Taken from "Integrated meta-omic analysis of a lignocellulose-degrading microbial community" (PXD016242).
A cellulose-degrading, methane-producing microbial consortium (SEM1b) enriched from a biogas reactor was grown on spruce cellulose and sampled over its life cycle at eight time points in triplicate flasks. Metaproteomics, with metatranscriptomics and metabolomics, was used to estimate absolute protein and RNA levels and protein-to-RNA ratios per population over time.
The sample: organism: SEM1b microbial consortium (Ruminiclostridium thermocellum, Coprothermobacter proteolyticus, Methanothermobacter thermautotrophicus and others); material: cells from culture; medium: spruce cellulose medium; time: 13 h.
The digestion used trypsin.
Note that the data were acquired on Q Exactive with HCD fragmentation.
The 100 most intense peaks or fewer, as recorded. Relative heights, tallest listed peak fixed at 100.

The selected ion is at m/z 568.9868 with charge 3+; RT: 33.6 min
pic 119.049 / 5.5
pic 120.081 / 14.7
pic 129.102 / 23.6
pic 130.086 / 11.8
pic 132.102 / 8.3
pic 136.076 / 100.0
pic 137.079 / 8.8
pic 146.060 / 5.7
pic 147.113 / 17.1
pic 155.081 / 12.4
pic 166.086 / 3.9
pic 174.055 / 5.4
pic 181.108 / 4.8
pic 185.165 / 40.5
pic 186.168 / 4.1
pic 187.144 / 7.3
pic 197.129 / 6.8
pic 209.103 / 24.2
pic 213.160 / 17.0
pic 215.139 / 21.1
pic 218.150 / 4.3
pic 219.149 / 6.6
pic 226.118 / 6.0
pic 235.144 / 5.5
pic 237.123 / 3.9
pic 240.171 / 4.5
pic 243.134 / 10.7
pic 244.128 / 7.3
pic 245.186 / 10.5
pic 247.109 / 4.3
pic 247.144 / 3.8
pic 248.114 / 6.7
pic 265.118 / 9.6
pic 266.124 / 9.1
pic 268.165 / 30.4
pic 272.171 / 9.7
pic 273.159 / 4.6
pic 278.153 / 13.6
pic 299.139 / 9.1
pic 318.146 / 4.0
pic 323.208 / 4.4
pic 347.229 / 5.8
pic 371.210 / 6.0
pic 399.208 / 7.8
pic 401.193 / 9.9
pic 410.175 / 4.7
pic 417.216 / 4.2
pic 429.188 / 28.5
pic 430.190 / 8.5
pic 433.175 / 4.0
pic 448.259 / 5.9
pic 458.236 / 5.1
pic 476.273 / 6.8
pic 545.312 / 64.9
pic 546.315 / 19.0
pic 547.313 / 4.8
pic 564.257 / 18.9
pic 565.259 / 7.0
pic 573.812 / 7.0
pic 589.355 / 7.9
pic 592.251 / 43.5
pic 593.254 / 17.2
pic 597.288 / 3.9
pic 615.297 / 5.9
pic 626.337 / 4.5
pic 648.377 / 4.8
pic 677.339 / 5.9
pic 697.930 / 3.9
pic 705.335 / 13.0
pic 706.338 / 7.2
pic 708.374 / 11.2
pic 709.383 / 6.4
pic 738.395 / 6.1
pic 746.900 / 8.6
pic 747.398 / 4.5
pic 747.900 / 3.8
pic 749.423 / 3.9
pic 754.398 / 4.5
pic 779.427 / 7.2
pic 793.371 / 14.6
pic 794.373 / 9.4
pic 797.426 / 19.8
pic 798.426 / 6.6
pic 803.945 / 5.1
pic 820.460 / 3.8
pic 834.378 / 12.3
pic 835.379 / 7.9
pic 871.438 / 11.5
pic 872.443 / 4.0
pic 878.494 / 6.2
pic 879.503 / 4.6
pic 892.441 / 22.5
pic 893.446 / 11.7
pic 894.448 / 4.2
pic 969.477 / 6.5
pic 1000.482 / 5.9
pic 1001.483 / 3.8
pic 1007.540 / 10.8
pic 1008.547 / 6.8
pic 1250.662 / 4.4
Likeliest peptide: VLEIDKEVW(+3.99)IESIK (prob. 0.75) / none of these (prob. 0.25)
Neutral mass: 1703.939 Da
Fragment ions:
147.11	y1
347.23	y3
476.27	y4
589.36	y5
779.43	y6
878.49	y7
1007.54	y8
1250.66	y10
746.90	y12(2+)
213.16	b2
129.10	y1-18
130.09	y1-17
185.17	a2
186.17	a2 13C
747.40	y12(2+) 13C
747.90	y12(2+) 13C2
879.50	y7 13C
1008.55	y8 13C